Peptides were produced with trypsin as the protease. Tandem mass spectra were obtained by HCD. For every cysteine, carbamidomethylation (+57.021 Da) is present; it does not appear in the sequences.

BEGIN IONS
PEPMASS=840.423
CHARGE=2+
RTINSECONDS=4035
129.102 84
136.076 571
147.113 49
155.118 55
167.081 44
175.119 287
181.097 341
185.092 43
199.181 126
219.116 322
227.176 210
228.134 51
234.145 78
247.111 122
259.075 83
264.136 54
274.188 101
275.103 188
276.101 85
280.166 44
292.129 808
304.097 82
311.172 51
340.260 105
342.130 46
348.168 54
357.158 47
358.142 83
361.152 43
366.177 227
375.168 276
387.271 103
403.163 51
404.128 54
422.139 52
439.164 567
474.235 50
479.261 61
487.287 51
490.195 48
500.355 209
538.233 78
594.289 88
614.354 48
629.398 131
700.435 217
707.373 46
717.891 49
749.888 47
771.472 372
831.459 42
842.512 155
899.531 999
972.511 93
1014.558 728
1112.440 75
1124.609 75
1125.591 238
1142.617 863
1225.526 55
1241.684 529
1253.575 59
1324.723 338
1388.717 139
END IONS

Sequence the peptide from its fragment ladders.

Precursor at m/z 840.423 and 2+, hence neutral mass 1678.831 Da.

y series, C-terminal end first, starting from the mass of water plus a proton (19.018):
y1 175.119: +156.101 = R
y2 274.188: +99.069 = V
y3 387.271: +113.083 = L/I
y4 500.355: +113.084 = L/I
y5 629.398: +129.043 = E
y6 700.435: +71.037 = A
y7 771.472: +71.037 = A
y8 842.512: +71.040 = A
y9 899.531: +57.019 = G
y10 1014.558: +115.027 = D
y11 1142.617: +128.059 = Q
y12 1241.684: +99.067 = V
y13 1388.717: +147.033 = M(+15.99)
Step from the final y ion to the whole peptide (MH+): 291.12 = a gap consistent with Q + Y

b series | from N-terminus | start H+ (1.007):
b2 292.129: +291.122 = a gap consistent with Q + Y
b3 439.164: +147.035 = M(+15.99)
b4 538.233: +99.069 = V

What the steps support is [gap 291.122]M(+15.99)VQDGAAAELLVR; they leave the rest open. I and L are not distinguished.

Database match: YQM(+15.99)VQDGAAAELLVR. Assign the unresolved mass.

- YQ: calculated 291.122, observed 291.122
Whole peptide: calculated 1678.835 Da, measured 1678.831.

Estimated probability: 99%
Peak labels:
175.119	y1+
274.188	y2+
387.271	y3+
500.355	y4+
629.398	y5+
700.435	y6+
771.472	y7+
842.512	y8+
899.531	y9+
1014.558	y10+
1142.617	y11+
1241.684	y12+
1388.717	y13+
292.129	b2+
439.164	b3+
538.233	b4+
1124.609	y11-H2O+
1125.591	y11-NH3+
1324.723	y13-CH4SO+
749.888	y14-H2O++
275.103	b2-NH3+
375.168	b3-CH4SO+
422.139	b3-NH3+
474.235	b4-CH4SO+
264.136	a2+
199.181	int LL-CO
219.116	int M(+15.99)V-CO
227.176	int LL
228.134	int VQ
247.111	int M(+15.99)V
276.101	int QM(+15.99)
490.195	int M(+15.99)VQD
136.076	Y immonium